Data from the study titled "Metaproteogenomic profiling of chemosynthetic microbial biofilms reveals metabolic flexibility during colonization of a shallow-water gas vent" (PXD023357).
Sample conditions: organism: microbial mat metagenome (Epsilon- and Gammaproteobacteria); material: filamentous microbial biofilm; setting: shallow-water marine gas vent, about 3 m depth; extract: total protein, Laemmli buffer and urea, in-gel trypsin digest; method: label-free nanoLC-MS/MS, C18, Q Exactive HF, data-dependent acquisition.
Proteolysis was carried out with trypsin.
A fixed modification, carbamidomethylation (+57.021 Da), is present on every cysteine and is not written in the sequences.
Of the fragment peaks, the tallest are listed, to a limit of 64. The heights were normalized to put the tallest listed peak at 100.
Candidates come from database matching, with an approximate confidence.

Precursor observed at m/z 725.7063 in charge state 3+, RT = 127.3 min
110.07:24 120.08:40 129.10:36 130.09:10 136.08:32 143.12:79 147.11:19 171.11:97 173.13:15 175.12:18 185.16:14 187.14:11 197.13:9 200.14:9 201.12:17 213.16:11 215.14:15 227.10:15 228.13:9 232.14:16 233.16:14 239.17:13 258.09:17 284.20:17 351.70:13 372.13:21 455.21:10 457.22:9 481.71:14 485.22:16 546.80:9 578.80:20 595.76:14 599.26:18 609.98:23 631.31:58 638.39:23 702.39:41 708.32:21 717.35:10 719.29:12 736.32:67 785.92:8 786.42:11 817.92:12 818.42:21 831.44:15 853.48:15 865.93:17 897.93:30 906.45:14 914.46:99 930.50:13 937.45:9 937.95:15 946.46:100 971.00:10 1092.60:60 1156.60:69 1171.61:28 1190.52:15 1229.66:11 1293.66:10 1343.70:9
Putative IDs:
* AVIPCNINHPEVEPM[Oxidation]IIGR [0.99]
PTMs: oxidation on M15
Molecular formula: C94H155N27O28S2
Calculated monoisotopic mass: 2174.0976 Da
Mass error: -0.3 ppm
Explained intensity: 68%
Bonds covered: 11 of 18
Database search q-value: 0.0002
Neutral mass: 2174.097 Da
Ions assigned: imm H 110.07; a2 143.12; b2 171.11; y1 175.12; y2 232.14; b3 284.20; y6^2 351.70; internal-PCN 372.13; internal-PEVE 455.21; internal-IPCN 485.22; y10-CH4SO^2 546.80; y10^2 578.80; internal-PCNIN 599.26; y16^3 631.31; y6-CH4SO 638.39; y6 702.39; internal-PCNINH 736.32; y14-CH4SO^2 785.92; y14-CH4SO^2+i 786.42; y14^2 817.92; y14^2+i 818.42; y7 831.44; y15-CH4SO^2 865.93; y15^2 897.93; y16-CH4SO^2 914.46; y8 930.50; y16-H2O^2 937.45; y16-NH3^2 937.95; y16^2 946.46; y10-CH4SO 1092.60; y10 1156.60; y11-CH4SO 1229.66; y11 1293.66; y12-CH4SO 1343.70